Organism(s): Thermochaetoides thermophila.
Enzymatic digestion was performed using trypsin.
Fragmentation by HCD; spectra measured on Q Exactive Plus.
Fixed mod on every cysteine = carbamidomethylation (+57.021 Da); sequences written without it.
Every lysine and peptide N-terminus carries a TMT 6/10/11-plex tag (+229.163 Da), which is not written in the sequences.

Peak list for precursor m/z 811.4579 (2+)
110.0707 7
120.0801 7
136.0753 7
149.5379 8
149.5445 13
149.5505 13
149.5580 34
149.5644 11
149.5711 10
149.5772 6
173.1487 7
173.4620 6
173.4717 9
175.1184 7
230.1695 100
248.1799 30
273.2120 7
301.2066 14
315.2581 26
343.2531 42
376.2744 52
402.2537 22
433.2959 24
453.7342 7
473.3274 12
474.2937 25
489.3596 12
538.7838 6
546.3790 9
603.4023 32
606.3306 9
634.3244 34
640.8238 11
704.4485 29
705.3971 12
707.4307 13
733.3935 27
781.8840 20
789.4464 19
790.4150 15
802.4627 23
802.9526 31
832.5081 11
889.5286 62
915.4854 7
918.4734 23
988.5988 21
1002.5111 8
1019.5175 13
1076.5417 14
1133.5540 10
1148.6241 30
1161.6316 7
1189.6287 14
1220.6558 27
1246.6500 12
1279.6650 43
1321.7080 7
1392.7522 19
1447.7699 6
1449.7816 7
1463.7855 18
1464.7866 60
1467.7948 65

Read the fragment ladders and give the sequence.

The precursor, m/z 811.4579 with charge state 2+, has neutral mass 1620.901 Da.

y-ion series, C-terminus onward, starting at 19.018 (water plus a proton):
y1 376.2744: +357.2566 = K(+229.16)
y2 433.2959: +57.0215 = G
y3 546.3790: +113.0831 = L/I
y4 603.4023: +57.0233 = G
y5 704.4485: +101.0462 = T
y6 832.5081: +128.0596 = Q
y7 889.5286: +57.0205 = G
y8 988.5988: +99.0702 = V
y9 1148.6241: +160.0253 = C(+57.02)
y10 1279.6650: +131.0409 = M
Difference between MH+ and the last y ion: 342.24 = L/I with the terminal +229.16

Start at 1.007 (a proton) and follow the b series from the N-terminus:
b1 343.2531: +342.2458 = L/I with the terminal +229.16
b2 474.2937: +131.0406 = M
b3 634.3244: +160.0307 = C(+57.02)
b4 733.3935: +99.0691 = V
b5 790.4150: +57.0215 = G
b6 918.4734: +128.0584 = Q
b7 1019.5175: +101.0441 = T
b8 1076.5417: +57.0242 = G
b9 1189.6287: +113.0870 = L/I
b10 1246.6500: +57.0213 = G
Gap between the last b ion and the whole peptide (MH+, less water): 357.25 = K(+229.16)

Peptide match IMCVGQTGLGK; calc. mass 1620.910 Da. The mass differences alone cannot distinguish L from I.

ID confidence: very high, 99%
Fragment annotation: whole tag (230.17) | y_7+ (889.53) | y_1+ (376.27) | y_10+ (1279.67) | b_1+ (343.25) | b_3+ (634.32) | y_4+ (603.40) | prec-NH3++ (802.95) | y_9+ (1148.62) | y_5+ (704.45) | b_4+ (733.39) | a_1+ (315.26) | b_2+ (474.29) | y_2+ (433.30) | b_6+ (918.47) | prec-H2O++ (802.46) | y_8+ (988.60) | b_5+ (790.42) | b_9+ (1189.63) | b_8+ (1076.54) | b_7+ (1019.52) | a_4+ (705.40) | b_10+ (1246.65) | y_6+ (832.51) | y_3+ (546.38) | a_3+ (606.33) | a_9+ (1161.63)